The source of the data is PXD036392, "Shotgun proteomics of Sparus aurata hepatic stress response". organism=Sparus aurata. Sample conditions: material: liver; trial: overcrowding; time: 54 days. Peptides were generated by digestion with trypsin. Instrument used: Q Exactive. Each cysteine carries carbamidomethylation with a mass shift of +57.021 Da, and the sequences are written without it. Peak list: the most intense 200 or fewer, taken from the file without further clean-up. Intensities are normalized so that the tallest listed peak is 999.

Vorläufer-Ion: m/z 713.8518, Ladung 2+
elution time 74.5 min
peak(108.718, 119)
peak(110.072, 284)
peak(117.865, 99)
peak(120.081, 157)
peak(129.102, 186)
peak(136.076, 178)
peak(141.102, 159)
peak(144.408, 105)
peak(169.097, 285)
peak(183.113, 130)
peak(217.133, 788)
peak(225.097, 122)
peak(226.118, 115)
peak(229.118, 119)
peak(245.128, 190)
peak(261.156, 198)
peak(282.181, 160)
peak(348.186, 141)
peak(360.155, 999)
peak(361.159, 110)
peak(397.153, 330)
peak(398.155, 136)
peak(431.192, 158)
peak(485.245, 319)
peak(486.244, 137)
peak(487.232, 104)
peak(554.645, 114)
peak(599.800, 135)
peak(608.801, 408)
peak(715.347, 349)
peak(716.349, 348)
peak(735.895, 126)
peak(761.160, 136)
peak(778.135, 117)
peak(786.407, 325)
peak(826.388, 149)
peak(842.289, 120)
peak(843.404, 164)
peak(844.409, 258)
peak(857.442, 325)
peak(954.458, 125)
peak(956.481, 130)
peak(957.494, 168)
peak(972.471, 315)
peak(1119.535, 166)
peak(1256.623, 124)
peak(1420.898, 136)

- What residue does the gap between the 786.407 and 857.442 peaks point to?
  The distance between the peaks is 71.035, which fits the residue mass of alanine (A), 71.037.

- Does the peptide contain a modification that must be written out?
  Yes, it carries cyclisation to pyroglutamate on the N-terminus.

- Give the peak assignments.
  y2 +NK = 261.156, y3 +S = 348.186, y4 +H = 485.245, y7 +STL = 786.407, y8 +A = 857.442, y9 +D = 972.471, y10 +F = 1119.535, y11(2+) +P = 608.801, y1-H2O = 129.102, y9-H2O = 954.458, y11-H2O(2+) = 599.800, a2 = 183.113, int. PFD = 360.155, int. PFDA = 431.192, immonium H = 110.072, immonium F = 120.081, int. PFD iso1 = 361.159, y4 iso1 = 486.244

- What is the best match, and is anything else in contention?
  - [Gln->pyro-Glu]-QVPFDASTLHSNK (high)